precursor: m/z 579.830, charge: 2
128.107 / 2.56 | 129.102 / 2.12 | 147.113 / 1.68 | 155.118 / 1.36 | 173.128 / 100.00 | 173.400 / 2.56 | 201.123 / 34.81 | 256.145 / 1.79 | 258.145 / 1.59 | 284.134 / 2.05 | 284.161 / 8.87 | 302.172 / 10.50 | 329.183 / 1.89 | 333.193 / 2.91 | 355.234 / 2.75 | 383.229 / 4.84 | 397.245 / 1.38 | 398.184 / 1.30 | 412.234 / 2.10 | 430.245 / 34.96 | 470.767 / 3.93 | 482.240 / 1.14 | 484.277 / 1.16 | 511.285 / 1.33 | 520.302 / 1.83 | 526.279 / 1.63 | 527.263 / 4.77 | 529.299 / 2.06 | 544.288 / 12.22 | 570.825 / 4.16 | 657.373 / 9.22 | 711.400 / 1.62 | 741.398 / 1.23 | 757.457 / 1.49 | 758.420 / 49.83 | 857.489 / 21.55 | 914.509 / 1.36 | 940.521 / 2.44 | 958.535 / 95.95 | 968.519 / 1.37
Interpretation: TVTVTLNPWK, 99%
Explained intensity: 94%; Backbone bonds with an ion: 8 of 9; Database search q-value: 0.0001; Protein's organism: Ferrimicrobium acidiphilum; Precursor neutral mass: 1157.645 Da
Ion assignments: 173.128 [a2] | 958.535 [y8] | 758.420 [y6] | 430.245 [y3] | 201.123 [b2] | 857.489 [y7] | 544.288 [y4] | 302.172 [b3] | 657.373 [y5] | 284.161 [b3-H2O] | 383.229 [b4-H2O] | 527.263 [y4-NH3] | 570.825 [p-H2O++] | 470.767 [y8-H2O++] | 333.193 [y2] | 940.521 [y8-H2O] | 129.102 [y1-H2O] | 412.234 [y3-H2O] | 329.183 [int(TLN)] | 520.302 [y9-H2O++] | 147.113 [y1] | 526.279 [y4-H2O] | 711.400 [b7-H2O] | 398.184 [int(NPW)] | 741.398 [y6-NH3] | 484.277 [b5-H2O]

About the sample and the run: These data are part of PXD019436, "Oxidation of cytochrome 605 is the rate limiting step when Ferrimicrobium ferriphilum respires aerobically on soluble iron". Sample: Ferrimicrobium acidiphilum DSM 19497. Sample conditions: run type: fraction series; strain: DSM 19497; material: cells; fraction: basic reverse phase fraction 12. The digesting enzyme was trypsin. Spectra from Orbitrap Fusion, fragmentation method HCD.